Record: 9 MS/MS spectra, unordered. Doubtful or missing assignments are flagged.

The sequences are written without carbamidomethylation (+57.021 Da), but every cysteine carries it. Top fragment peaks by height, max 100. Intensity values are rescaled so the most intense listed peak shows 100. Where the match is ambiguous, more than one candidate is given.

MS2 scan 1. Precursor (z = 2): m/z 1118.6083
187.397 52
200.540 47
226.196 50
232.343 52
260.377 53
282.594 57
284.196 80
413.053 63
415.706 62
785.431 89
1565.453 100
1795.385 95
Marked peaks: no ion series assigned
Assignment: not identified

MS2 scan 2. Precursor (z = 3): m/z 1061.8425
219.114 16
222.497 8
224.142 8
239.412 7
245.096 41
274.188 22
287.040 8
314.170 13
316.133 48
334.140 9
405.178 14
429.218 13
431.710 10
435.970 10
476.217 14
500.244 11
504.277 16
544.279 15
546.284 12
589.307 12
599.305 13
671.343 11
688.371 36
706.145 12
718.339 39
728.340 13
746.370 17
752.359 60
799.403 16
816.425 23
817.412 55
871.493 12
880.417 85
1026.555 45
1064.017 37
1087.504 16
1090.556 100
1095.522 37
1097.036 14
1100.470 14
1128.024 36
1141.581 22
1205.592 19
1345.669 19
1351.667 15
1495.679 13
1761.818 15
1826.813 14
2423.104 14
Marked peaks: no ion series assigned
Assignment: no reliable match

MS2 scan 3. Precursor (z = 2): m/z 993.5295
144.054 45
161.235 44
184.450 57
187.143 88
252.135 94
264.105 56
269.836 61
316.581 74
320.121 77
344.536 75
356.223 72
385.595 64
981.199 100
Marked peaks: no ion series assigned
Assignment: no confident match

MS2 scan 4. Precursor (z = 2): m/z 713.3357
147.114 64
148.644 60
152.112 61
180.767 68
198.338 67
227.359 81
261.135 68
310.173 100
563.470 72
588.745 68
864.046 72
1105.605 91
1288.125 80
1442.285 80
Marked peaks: no ion series assigned
Assignment: none found

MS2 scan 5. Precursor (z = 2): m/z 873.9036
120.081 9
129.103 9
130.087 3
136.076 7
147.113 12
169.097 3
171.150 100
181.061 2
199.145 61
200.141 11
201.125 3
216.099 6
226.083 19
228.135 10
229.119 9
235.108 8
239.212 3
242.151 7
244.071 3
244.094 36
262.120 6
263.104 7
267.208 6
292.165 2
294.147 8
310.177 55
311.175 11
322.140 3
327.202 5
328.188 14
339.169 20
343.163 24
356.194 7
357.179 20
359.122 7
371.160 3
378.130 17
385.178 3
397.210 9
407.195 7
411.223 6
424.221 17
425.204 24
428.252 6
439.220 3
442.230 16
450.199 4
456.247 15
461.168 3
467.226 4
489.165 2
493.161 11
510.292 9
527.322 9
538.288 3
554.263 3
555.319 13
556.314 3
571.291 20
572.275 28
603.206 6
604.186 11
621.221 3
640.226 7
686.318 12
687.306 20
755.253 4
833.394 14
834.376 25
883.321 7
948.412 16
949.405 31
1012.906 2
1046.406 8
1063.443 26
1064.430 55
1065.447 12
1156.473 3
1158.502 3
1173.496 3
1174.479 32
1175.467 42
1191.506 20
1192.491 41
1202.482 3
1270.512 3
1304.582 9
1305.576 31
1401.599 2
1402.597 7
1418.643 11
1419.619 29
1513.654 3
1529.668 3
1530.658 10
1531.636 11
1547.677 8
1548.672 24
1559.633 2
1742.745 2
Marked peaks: no ion series assigned
Assignment: no confident match

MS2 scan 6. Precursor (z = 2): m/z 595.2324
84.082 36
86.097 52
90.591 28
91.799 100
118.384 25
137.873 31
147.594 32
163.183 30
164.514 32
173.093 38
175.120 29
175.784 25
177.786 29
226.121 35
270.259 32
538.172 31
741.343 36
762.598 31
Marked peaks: no ion series assigned
Assignment: not identified

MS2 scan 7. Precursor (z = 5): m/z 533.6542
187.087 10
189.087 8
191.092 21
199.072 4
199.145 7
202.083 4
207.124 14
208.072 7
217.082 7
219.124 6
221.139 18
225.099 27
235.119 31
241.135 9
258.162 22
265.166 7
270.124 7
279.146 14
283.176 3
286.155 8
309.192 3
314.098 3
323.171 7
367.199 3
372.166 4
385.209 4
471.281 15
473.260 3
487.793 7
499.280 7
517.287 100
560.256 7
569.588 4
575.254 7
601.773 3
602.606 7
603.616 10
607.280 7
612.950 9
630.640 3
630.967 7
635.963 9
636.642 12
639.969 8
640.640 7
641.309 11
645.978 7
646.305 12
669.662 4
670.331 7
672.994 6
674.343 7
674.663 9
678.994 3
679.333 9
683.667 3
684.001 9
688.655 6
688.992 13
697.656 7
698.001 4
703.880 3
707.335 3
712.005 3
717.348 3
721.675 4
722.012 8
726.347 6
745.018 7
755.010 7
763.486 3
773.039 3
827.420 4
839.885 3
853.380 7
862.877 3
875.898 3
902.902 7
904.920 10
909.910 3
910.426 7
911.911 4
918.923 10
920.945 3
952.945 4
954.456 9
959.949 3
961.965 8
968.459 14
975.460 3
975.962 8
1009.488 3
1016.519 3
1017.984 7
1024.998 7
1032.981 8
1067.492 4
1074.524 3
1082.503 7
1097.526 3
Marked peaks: no ion series assigned
Assignment: none found

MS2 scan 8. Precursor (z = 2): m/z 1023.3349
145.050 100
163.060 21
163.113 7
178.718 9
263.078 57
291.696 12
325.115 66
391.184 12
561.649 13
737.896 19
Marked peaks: no ion series assigned
Assignment: not identified

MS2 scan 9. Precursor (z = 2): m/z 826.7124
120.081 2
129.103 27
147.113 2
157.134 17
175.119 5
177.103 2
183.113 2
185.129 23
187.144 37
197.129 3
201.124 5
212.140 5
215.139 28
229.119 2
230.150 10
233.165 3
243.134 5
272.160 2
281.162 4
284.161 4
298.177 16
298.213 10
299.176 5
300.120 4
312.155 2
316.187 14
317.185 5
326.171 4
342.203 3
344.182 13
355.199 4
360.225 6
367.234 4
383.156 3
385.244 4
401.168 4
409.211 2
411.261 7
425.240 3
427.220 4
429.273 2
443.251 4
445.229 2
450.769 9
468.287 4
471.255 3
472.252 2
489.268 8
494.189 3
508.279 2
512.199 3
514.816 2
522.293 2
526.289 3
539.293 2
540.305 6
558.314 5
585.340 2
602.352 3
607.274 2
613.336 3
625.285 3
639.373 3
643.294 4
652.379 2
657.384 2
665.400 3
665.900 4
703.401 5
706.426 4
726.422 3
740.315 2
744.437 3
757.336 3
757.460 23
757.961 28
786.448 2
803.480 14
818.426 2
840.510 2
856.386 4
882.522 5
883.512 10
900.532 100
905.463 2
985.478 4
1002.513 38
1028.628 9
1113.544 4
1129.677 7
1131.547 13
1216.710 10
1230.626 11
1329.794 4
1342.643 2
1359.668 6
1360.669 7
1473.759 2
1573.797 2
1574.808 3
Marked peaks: no ion series assigned
Assignment: not identified

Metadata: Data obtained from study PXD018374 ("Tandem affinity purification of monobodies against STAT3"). Biological source: Homo sapiens. Measured on Q Exactive.